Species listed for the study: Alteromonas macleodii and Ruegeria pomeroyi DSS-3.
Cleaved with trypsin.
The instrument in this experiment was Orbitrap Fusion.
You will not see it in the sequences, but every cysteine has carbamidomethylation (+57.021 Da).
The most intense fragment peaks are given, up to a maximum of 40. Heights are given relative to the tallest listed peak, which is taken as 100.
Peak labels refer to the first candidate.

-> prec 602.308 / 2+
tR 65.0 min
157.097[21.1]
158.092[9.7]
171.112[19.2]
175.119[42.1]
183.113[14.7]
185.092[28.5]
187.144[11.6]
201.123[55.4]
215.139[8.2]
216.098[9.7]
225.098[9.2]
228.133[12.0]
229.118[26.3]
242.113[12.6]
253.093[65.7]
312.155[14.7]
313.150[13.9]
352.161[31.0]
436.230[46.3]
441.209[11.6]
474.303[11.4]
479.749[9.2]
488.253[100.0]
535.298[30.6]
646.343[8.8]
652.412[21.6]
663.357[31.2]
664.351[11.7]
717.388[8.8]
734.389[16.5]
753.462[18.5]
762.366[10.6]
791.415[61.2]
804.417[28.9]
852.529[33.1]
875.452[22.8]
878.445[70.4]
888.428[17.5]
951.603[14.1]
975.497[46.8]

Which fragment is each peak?
| m/z | ion |
|---|---|
| 175.119 | y1+ |
| 436.230 | y4+ |
| 535.298 | y5+ |
| 663.357 | y6+ |
| 734.389 | y7+ |
| 791.415 | y8+ |
| 878.445 | y9+ |
| 975.497 | y10+ |
| 488.253 | y10++ |
| 229.118 | b2+ |
| 158.092 | y1-NH3+ |
| 201.123 | a2+ |
| 157.097 | internal VG |
| 185.092 | internal PS |
| 216.098 | internal SGA |
| 228.133 | internal QV |
| 242.113 | internal PSG |
| 313.150 | internal PSGA |
| 441.209 | internal PSGAQ |

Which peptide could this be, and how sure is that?
IDPSGAQVGGFR
P(correct): 99%

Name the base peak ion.
m/z 488.253 corresponds to y10++, i.e. the last 10 residues (PSGAQVGGFR), charge 2+.

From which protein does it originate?
Hydantoinase/oxoprolinase family protein (SPO3739, Q5LM25, Ruegeria pomeroyi), residues 286 to 297.

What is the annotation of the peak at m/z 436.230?
m/z 436.230, ion y4+, the last 4 residues (GGFR), charge 1+.